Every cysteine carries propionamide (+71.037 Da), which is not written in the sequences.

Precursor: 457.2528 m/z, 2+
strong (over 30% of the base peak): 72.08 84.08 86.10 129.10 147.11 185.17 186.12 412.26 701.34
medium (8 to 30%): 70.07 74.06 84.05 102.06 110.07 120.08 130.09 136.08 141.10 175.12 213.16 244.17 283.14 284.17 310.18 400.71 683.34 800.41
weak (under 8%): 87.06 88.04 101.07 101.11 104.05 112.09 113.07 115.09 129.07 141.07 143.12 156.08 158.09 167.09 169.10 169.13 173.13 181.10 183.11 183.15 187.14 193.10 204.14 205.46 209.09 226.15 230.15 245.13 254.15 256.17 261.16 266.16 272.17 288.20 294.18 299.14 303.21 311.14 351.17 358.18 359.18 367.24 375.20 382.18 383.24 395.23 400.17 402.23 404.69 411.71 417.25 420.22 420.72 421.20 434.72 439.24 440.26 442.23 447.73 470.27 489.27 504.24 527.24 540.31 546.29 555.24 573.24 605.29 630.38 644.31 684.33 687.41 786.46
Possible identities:
1. IVGCSVHK | 99%
Monoisotopic mass: 912.4851 Da; Error: +6.5 ppm; Matched intensity: 50%; Order taken from the database: none
Assigned peaks: 147.11 (y1); 284.17 (y2); 383.24 (y3); 470.27 (y4); 644.31 (y5); 701.34 (y6); 351.17 (y6++); 800.41 (y7); 400.71 (y7++); 213.16 (b2); 129.10 (y1-H2O); 130.09 (y1-NH3); 266.16 (y2-H2O); 683.34 (y6-H2O); 375.20 (b7-H2O++); 185.17 (a2); 72.08 (imm(V)); 84.08 (imm(K-NH3)); 86.10 (imm(L/I)); 101.11 (imm(K)); 110.07 (imm(H))

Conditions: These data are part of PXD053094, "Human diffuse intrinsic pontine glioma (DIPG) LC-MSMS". Sample origin: Homo sapiens. Whole-cell lysates of DIPG cells immunoprecipitated with anti-Flag affinity gel, eluates run on SDS-PAGE, Coomassie-stained bands excised, in-gel digested and analysed by LC-MS/MS on a Q Exactive HF; database search against human UniProt at 1% FDR. Recorded for this sample: material: anti-Flag immunoprecipitate from whole-cell lysate; extract: Flag affinity pull-down, SDS-PAGE gel bands. Protease for the digest: trypsin. Peptides were fragmented with HCD and the spectra were recorded on Q Exactive HF.